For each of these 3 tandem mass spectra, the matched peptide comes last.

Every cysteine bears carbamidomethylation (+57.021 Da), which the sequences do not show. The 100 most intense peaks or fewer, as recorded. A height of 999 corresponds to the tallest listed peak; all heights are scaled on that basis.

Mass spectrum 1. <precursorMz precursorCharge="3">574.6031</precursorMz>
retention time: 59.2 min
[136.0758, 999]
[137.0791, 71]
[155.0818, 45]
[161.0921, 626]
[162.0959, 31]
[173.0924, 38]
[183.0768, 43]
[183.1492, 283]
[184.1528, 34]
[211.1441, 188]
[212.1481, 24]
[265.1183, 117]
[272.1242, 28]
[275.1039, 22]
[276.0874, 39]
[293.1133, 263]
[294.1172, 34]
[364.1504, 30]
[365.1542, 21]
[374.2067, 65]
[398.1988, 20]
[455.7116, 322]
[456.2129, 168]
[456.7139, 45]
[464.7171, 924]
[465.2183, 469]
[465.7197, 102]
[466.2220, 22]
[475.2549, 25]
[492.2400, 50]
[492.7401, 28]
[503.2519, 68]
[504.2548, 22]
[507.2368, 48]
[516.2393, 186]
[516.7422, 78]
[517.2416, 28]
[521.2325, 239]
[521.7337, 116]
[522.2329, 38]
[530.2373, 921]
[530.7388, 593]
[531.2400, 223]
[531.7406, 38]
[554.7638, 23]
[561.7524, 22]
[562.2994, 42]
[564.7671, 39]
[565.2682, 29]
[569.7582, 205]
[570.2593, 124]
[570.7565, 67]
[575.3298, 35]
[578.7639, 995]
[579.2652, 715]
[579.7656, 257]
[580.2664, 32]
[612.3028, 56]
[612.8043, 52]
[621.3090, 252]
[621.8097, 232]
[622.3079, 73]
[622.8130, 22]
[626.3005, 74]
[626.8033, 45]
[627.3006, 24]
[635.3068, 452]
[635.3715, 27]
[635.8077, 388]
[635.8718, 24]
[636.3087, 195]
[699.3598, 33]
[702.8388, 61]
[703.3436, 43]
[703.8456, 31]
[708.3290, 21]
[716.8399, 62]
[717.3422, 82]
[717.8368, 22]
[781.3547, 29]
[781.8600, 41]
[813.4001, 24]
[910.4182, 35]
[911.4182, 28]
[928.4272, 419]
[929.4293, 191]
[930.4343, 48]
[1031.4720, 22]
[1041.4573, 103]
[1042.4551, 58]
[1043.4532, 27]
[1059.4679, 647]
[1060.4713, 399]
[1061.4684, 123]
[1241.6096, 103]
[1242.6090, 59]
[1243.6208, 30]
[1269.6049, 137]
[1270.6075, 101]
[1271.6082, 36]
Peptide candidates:
- EYIRHNDMPIYEAA 99%
Formula: C76H112N20O24S; Share of listed intensity explained: 89%; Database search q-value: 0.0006
Peak labels: 136.0758 immonium Y, 137.0791 immonium Y 13C, 161.0921 y2, 162.0959 y2 13C, 183.1492 int. PI-28, 184.1528 int. PI-28 13C, 211.1441 int. PI, 212.1481 int. PI 13C, 265.1183 a2, 272.1242 y3-18, 275.1039 b2-18, 293.1133 b2, 294.1172 b2 13C, 364.1504 int. YEA, 374.2067 int. PIY, 398.1988 b6-18^2+, 455.7116 b7-18^2+, 456.2129 b7-18^2+ 13C, 456.7139 b7-18^2+ 13C2, 464.7171 b7^2+, 465.2183 b7^2+ 13C, 465.7197 b7^2+ 13C2, 466.2220 b7^2+ 13C3, 503.2519 int. PIYE, 504.2548 int. PIYE 13C, 521.2325 b8-18^2+, 521.7337 b8-18^2+ 13C, 522.2329 b8-18^2+ 13C2, 530.2373 b8^2+, 530.7388 b8^2+ 13C, 531.2400 b8^2+ 13C2, 531.7406 b8^2+ 13C3, 562.2994 b4, 569.7582 b9-18^2+, 570.2593 b9-18^2+ 13C, 570.7565 b9-18^2+ 13C2, 578.7639 b9^2+, 579.2652 b9^2+ 13C, 579.7656 b9^2+ 13C2, 580.2664 b9^2+ 13C3, 626.3005 b10-18^2+, 626.8033 b10-18^2+ 13C, 627.3006 b10-18^2+ 13C2, 635.3068 b10^2+, 635.8077 b10^2+ 13C, 636.3087 b10^2+ 13C2, 699.3598 b5, 708.3290 b11-17^2+, 716.8399 b11^2+, 717.3422 b11^2+ 13C, 781.3547 b12^2+, 781.8600 b12^2+ 13C, 813.4001 b6, 910.4182 b7-18, 911.4182 b7-18 13C, 928.4272 b7, 929.4293 b7 13C, 930.4343 b7 13C2, 1031.4720 a8, 1041.4573 b8-18, 1042.4551 b8-18 13C, 1043.4532 b8-18 13C2, 1059.4679 b8, 1060.4713 b8 13C, 1061.4684 b8 13C2, 1241.6096 a10, 1242.6090 a10 13C, 1243.6208 a10 13C2, 1269.6049 b10, 1270.6075 b10 13C, 1271.6082 b10 13C2

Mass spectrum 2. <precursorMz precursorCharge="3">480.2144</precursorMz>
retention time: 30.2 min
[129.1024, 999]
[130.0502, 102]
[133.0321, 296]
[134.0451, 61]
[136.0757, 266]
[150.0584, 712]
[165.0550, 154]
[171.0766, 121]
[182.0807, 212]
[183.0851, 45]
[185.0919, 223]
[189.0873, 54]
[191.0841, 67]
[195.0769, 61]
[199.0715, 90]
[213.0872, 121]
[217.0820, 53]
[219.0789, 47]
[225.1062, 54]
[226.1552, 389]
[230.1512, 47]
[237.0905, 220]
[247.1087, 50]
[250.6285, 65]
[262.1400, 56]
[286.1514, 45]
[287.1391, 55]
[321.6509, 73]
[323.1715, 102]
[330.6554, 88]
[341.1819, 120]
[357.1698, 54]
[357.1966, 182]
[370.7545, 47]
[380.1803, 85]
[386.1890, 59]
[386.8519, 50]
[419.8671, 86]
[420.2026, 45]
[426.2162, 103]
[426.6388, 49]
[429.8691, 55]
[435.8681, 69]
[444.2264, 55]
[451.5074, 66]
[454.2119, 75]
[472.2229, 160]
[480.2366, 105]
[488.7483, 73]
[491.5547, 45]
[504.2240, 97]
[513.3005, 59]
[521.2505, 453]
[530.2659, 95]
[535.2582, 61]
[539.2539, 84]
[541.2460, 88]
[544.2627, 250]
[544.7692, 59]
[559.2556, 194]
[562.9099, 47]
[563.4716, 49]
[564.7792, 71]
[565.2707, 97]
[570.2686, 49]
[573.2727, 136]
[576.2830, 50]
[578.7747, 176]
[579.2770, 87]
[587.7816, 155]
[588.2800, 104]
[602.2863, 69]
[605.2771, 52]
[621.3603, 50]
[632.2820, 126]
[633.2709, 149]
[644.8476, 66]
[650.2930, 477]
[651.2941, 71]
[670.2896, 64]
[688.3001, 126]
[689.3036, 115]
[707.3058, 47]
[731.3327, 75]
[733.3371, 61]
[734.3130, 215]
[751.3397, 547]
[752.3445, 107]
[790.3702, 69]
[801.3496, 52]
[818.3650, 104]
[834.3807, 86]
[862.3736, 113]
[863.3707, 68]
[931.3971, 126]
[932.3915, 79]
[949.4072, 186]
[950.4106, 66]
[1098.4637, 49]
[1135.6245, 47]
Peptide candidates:
- DPKMSETERQSM 99%
Formula: C56H95N17O23S2; Share of listed intensity explained: 50%; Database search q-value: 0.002
Peak labels: 150.0584 y1, 185.0919 a2, 189.0873 int. SE-28, 195.0769 b2-18, 199.0715 int. SE-18, 213.0872 b2, 217.0820 int. SE, 219.0789 y2-18, 226.1552 int. PK, 237.0905 y2, 286.1514 int. ER, 323.1715 b3-18, 341.1819 b3, 357.1966 int. PKM, 444.2264 a4, 454.2119 b4-18, 472.2229 b4, 504.2240 y4-17, 521.2505 y4, 541.2460 b5-18, 559.2556 b5, 573.2727 int. PKMSE, 632.2820 y5-18, 633.2709 y5-17, 650.2930 y5, 651.2941 y5 13C, 670.2896 b6-18, 688.3001 b6, 689.3036 b6 13C, 733.3371 y6-18, 734.3130 y6-17, 751.3397 y6, 752.3445 y6 13C, 862.3736 y7-18, 863.3707 y7-18 13C, 949.4072 y8-18, 950.4106 y8-18 13C, 1098.4637 y9

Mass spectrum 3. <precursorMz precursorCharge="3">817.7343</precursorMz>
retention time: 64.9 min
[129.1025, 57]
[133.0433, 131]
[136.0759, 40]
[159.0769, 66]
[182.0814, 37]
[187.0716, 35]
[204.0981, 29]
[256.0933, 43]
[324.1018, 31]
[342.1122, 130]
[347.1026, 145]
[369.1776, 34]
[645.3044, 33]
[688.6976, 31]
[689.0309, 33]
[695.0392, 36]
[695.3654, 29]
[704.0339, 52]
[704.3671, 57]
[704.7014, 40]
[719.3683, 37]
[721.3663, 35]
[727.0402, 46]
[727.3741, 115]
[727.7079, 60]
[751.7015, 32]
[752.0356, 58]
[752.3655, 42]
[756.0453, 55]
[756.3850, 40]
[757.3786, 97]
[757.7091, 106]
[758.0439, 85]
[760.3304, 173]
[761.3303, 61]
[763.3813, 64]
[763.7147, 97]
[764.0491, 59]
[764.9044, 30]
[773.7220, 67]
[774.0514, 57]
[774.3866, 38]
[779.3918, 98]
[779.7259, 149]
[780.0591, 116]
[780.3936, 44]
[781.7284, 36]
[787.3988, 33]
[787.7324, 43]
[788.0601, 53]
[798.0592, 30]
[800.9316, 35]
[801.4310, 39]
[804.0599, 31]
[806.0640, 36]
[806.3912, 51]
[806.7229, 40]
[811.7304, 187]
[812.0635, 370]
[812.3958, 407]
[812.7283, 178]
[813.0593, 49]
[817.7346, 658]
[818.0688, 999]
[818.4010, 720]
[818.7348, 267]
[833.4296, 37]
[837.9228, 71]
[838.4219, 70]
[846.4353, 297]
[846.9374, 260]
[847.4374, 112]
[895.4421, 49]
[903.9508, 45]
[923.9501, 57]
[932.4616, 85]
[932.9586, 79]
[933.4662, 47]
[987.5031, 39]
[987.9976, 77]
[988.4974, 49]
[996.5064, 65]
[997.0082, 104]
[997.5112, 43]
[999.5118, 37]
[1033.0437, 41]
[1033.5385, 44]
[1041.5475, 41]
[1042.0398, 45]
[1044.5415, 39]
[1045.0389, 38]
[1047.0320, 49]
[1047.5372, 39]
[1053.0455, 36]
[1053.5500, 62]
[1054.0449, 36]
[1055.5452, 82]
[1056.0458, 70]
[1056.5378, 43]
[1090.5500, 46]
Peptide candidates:
- DACLKGN[Deamidated]FRGRRYKCLICY 99%
Formula: C105H167N33O29S3; Share of listed intensity explained: 74%; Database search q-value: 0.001
Peak labels: 133.0433 immonium C(cam), 136.0759 immonium Y, 159.0769 a2, 182.0814 y1, 187.0716 b2, 324.1018 y2-18, 342.1122 y2, 347.1026 b3, 645.3044 b6, 760.3304 b7, 761.3303 b7 13C, 779.3918 y18^3+, 779.7259 y18^3+ 13C, 780.0591 y18^3+ 13C2, 780.3936 y18^3+ 13C3, 811.7304 prec-18^3+, 812.0635 prec-17^3+, 812.3958 prec-17^3+ 13C, 812.7283 prec-17^3+ 13C2, 813.0593 prec-17^3+ 13C3, 817.7346 prec^3+, 818.0688 prec^3+ 13C, 818.4010 prec^3+ 13C2, 818.7348 prec^3+ 13C3, 837.9228 y12-17^2+, 838.4219 y12-17^2+ 13C, 846.4353 y12^2+, 846.9374 y12^2+ 13C, 847.4374 y12^2+ 13C2, 895.4421 y13-17^2+, 903.9508 y13^2+, 923.9501 y14-17^2+, 932.4616 y14^2+, 932.9586 y14^2+ 13C, 933.4662 y14^2+ 13C2, 987.9976 y15-17^2+, 988.4974 y15-17^2+ 13C, 996.5064 y15^2+, 997.0082 y15^2+ 13C, 997.5112 y15^2+ 13C2, 1044.5415 y16-17^2+, 1045.0389 y16-17^2+ 13C, 1047.0320 b17-17^2+, 1047.5372 b17-17^2+ 13C, 1053.0455 y16^2+, 1053.5500 y16^2+ 13C, 1054.0449 y16^2+ 13C2, 1055.5452 b17^2+, 1056.0458 b17^2+ 13C

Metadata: Digested with Asp-N. Measured on Orbitrap Exploris 480 (HCD).